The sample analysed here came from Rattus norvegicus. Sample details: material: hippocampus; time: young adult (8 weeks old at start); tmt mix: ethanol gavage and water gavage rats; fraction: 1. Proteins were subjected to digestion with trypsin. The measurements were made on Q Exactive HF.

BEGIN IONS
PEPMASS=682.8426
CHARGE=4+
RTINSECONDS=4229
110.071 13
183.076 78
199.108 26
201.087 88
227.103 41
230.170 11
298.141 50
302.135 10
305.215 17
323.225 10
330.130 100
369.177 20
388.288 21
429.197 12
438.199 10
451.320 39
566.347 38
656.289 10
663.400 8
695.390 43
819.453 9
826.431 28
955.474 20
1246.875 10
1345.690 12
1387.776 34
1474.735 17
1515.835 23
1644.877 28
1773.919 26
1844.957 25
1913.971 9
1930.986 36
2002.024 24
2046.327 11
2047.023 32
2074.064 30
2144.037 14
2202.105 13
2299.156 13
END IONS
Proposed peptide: (+42.01)-SAEVPEAASAEEQK(+304.21)EMEDK(+304.21)
Chance of being right: 99%
Modified residues: acetylation on the N-terminus, a TMTpro tag on K14 and a TMTpro tag on K19 | Molecular formula: C102[13C]14H188N24[15N]4O44S | Theoretical neutral mass: 2727.3406 Da | Matched intensity: 75% | Cleavages seen: 14 of 18 | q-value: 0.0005 | Protein match: cAMP-regulated phosphoprotein 19 (Arpp19, Q712U5) | Taxon: Rattus norvegicus | Stretches of unproven order: S1-A2, P5-E6, A7-S9
Annotation: 330.13: b3; 201.09: b2; 183.08: b2-H2O; 298.14: internal PEA; 695.39: y3; 227.10: internal PE; 451.32: y1; 566.35: y2; 1387.78: y6; 2074.06: y13; 1644.88: y8; 826.43: y4; 1773.92: y9; 199.11: internal PE-CO; 1844.96: y10; 1515.84: y7; 369.18: internal PEAA; 955.47: y5; 305.22: cleaved tag; 429.20: b4; 302.14: a3; 819.45: internal EEQK(+304.21); 1913.97: y11-H2O